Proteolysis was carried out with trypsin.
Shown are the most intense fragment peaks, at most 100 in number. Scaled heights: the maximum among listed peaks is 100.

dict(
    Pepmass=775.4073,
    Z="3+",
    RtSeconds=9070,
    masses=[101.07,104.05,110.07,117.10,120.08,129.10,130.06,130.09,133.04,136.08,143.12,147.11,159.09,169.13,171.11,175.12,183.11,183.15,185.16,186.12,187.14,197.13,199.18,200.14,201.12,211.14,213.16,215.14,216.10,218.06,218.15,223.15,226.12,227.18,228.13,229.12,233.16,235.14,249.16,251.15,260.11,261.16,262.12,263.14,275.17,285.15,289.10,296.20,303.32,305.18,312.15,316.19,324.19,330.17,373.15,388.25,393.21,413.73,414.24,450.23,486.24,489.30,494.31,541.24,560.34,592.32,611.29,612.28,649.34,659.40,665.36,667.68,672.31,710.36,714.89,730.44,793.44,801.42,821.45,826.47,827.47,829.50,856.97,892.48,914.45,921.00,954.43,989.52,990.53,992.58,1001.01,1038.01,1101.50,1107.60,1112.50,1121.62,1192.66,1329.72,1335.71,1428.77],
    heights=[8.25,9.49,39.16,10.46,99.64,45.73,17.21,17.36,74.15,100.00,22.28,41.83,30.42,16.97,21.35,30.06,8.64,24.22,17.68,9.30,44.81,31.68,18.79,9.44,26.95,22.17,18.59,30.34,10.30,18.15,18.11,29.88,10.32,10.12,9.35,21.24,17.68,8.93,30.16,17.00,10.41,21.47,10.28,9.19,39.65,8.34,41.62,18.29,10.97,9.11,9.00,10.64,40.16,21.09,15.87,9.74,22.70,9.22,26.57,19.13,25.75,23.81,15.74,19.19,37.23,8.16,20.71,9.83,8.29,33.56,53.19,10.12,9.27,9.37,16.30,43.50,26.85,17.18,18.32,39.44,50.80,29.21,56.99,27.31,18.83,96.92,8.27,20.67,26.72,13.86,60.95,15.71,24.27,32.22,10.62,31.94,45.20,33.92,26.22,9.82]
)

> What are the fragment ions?
136.08 = imm(Y), 921.00 = y19++, 133.04 = imm(C(cam)), 1001.01 = y20++, 856.97 = y17++, 665.36 = y13++, 129.10 = y1-H2O, 1192.66 = y12, 187.14 = int TI-CO, 730.44 = y8, 147.11 = y1, 289.10 = int C(+57.02)GA, 324.19 = b3, 275.17 = y3, 110.07 = imm(H), 560.34 = y6, 1329.72 = y13, 659.40 = y7, 1121.62 = y11, 197.13 = a2, 215.14 = int TI, 829.50 = y9, 892.48 = y18++, 201.12 = y2-NH3, 489.30 = y5, 143.12 = int VA-CO, 171.11 = int VA, 541.24 = b5, 213.16 = int IV, 821.45 = y16++, 296.20 = a3, 218.06 = int C(+57.02)G, 218.15 = y2, 185.16 = int IV-CO, 130.09 = y1-NH3, 714.89 = y14++, 992.58 = y10, 260.11 = int VC(+57.02), 667.68 = y20+++, 612.28 = b6, 1428.77 = y14, 388.25 = y4, 200.14 = y2-H2O, 263.14 = int YV, 235.14 = int YV-CO, 285.15 = int ANV, 101.07 = imm(Q)

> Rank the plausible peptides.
{"(-17.03)-QIVC(+57.02)GAANVVHAEYVAVATIGAK": 0.99}